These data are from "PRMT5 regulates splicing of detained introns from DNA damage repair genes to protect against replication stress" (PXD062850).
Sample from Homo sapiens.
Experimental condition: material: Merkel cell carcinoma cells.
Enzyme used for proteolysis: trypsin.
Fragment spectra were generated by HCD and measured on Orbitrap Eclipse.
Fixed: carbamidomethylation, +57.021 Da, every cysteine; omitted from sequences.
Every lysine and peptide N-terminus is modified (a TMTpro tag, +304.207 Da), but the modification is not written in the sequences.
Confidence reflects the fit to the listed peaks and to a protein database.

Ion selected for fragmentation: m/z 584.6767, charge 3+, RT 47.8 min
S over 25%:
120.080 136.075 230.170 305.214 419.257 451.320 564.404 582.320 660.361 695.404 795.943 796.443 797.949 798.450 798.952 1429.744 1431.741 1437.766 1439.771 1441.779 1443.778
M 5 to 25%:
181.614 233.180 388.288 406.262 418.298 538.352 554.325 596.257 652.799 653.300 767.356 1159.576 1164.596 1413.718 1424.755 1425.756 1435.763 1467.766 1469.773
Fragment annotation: nothing assigned
Peptide call: no peptide assigned
Measured neutral mass: 1751.008 Da